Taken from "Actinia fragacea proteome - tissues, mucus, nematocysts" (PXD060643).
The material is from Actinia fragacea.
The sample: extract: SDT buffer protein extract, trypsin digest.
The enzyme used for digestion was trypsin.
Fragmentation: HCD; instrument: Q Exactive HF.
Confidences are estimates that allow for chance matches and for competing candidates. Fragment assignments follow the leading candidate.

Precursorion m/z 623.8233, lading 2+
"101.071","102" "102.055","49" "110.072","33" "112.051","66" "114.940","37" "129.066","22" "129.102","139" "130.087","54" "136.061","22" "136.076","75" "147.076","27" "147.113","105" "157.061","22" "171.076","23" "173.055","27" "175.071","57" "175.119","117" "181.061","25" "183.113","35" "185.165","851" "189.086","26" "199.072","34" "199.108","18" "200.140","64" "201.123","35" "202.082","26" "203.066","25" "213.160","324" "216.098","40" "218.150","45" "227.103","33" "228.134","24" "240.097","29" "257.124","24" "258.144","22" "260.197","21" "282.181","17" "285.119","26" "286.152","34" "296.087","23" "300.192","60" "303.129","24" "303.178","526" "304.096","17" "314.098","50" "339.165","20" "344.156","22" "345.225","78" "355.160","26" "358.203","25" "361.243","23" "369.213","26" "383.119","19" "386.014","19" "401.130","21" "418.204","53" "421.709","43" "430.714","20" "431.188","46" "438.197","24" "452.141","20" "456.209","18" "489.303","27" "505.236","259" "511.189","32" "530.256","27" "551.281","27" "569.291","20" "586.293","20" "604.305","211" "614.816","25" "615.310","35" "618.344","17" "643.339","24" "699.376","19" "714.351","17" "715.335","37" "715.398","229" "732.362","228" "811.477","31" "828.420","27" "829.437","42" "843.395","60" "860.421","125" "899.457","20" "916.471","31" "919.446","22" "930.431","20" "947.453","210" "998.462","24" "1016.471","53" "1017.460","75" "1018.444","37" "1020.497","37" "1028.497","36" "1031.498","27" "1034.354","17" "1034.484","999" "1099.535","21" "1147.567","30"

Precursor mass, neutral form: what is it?
The calculation (m/z − 1.00728) × 2 returns 1245.632 Da.

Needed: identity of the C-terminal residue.
R (arginine).

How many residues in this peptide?
The peptide is 11 residues long.

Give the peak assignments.
175.119 (y(1)), 303.178 (y(2)), 418.204 (y(3)), 505.236 (y(4)), 604.305 (y(5)), 732.362 (y(6)), 860.421 (y(7)), 430.714 (y(7)(2+)), 947.453 (y(8)), 1034.484 (y(9)), 1147.567 (y(10)), 213.160 (b(2)), 300.192 (b(3)), 643.339 (b(6)), 829.437 (b(8)), 286.152 (y(2)-NH3), 586.293 (y(5)-H2O), 714.351 (y(6)-H2O), 715.335 (y(6)-NH3), 843.395 (y(7)-NH3), 421.709 (y(7)-H2O(2+)), 930.431 (y(8)-NH3), 1016.471 (y(9)-H2O), 1017.460 (y(9)-NH3), 282.181 (b(3)-H2O), 369.213 (b(4)-H2O), 185.165 (a(2)), 614.816 (parent-H2O(2+)), 615.310 (parent-NH3(2+)), 147.076 (internal-SS-CO), 157.061 (internal-SS-H2O), 175.071 (internal-SS), 183.113 (internal-IS-H2O), 200.140 (internal-QV-CO), 201.123 (internal-IS), 203.066 (internal-SD), 216.098 (internal-SQ), 228.134 (internal-QV), 257.124 (internal-QQ), 285.119 (internal-SSQ-H2O), 303.129 (internal-SSQ), 344.156 (internal-SQQ), 431.188 (internal-SSQQ), 101.071 (immonium Q)

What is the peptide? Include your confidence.
- VISSQQVSDQR: firm

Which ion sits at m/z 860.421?
The ion at m/z 860.421 is y(7), corresponding to the last 7 residues (QQVSDQR), charge 1+.